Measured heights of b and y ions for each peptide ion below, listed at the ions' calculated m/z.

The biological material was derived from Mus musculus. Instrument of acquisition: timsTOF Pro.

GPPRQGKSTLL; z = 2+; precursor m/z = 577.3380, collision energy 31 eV
picco 909.490 int. 100 [b9];
picco 618.382 int. 88 [y6];
picco 999.595 int. 88 [y9];
picco 808.442 int. 82 [b8];
picco 1022.574 int. 80 [b10];
picco 721.410 int. 71 [b7]

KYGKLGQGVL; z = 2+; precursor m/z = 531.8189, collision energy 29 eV
picco 771.472 int. 100 [y8];
picco 934.536 int. 98 [y9];
picco 473.272 int. 56 [y5];
picco 647.388 int. 52 [b6];
picco 349.187 int. 45 [b3];
picco 590.366 int. 44 [b5];
picco 714.451 int. 39 [y7];
picco 586.356 int. 36 [y6];
picco 775.446 int. 36 [b7];
picco 832.468 int. 34 [b8];
picco 931.536 int. 17 [b9];
picco 477.282 int. 6 [b4]

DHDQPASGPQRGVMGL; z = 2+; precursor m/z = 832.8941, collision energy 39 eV
picco 496.179 int. 100 [b4];
picco 808.322 int. 83 [b8];
picco 664.269 int. 59 [b6];
picco 320.164 int. 53 [y3];
picco 905.375 int. 53 [b9];
picco 368.120 int. 49 [b3];
picco 476.254 int. 47 [y5];
picco 914.488 int. 44 [y9];
picco 857.466 int. 37 [y8];
picco 1001.520 int. 32 [y10];
picco 593.231 int. 31 [b5];
picco 1033.433 int. 30 [b10];
picco 751.301 int. 18 [b7];
picco 632.355 int. 16 [y6]

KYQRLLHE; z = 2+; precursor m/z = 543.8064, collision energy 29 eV
picco 795.447 int. 100 [y6];
picco 576.325 int. 63 [b4];
picco 511.287 int. 53 [y4];
picco 420.224 int. 44 [b3];
picco 958.510 int. 36 [y7];
picco 689.409 int. 32 [b5];
picco 667.389 int. 30 [y5];
picco 398.203 int. 29 [y3];
picco 802.493 int. 16 [b6];
picco 939.552 int. 7 [b7]

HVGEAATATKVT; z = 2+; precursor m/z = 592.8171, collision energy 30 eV
picco 838.405 int. 100 [b9];
picco 423.199 int. 94 [b4];
picco 620.361 int. 80 [y6];
picco 762.436 int. 77 [y8];
picco 494.236 int. 71 [b5];
picco 347.229 int. 70 [y3];
picco 691.398 int. 67 [y7];
picco 1065.569 int. 65 [b11];
picco 966.500 int. 62 [b10];
picco 666.321 int. 59 [b7];
picco 948.500 int. 54 [y10];
picco 737.358 int. 53 [b8];
picco 448.277 int. 33 [y4];
picco 565.273 int. 32 [b6];
picco 1047.568 int. 14 [y11]

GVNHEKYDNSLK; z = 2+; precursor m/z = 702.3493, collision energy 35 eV
picco 461.272 int. 100 [y4];
picco 943.427 int. 90 [b8];
picco 996.500 int. 90 [y8];
picco 537.242 int. 62 [b5];
picco 867.457 int. 45 [y7];
picco 576.299 int. 42 [y5];
picco 739.362 int. 40 [y6]

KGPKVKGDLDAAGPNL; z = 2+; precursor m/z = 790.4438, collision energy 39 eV
picco 343.198 int. 100 [y3];
picco 400.219 int. 69 [y4];
picco 542.293 int. 65 [y6];
picco 810.483 int. 52 [b8];
picco 471.256 int. 46 [y5];
picco 1038.594 int. 31 [b10]

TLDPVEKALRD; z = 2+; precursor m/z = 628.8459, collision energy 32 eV
picco 602.362 int. 100 [y5];
picco 330.166 int. 83 [b3];
picco 474.267 int. 51 [y4];
picco 1042.553 int. 50 [y9];
picco 830.473 int. 49 [y7];
picco 526.287 int. 42 [b5];
picco 655.330 int. 39 [b6];
picco 783.425 int. 35 [b7];
picco 927.526 int. 31 [y8];
picco 427.219 int. 29 [b4];
picco 731.405 int. 26 [y6]

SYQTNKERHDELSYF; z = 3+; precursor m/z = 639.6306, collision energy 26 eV
picco 794.871 int. 100 [b13^2];
picco 876.403 int. 87 [b14^2];
picco 751.355 int. 48 [b12^2];
picco 416.182 int. 44 [y3];
picco 630.292 int. 39 [b10^2];
picco 533.751 int. 35 [y8^2];
picco 915.426 int. 32 [y14^2];
picco 833.895 int. 26 [y13^2];
picco 719.341 int. 22 [y11^2];
picco 722.347 int. 21 [b6];
picco 329.150 int. 20 [y2];
picco 594.252 int. 20 [b5];
picco 694.813 int. 19 [b11^2];
picco 769.865 int. 19 [y12^2];
picco 910.394 int. 14 [y7];
picco 1007.490 int. 12 [b8]

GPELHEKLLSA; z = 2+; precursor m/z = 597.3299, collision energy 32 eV
picco 797.452 int. 100 [y7];
picco 904.489 int. 68 [b8];
picco 791.405 int. 54 [b7];
picco 1017.573 int. 51 [b9];
picco 534.267 int. 49 [b5];
picco 403.255 int. 43 [y4];
picco 660.393 int. 36 [y6];
picco 663.310 int. 35 [b6];
picco 397.208 int. 34 [b4];
picco 531.350 int. 32 [y5];
picco 1039.578 int. 24 [y9];
picco 910.536 int. 22 [y8]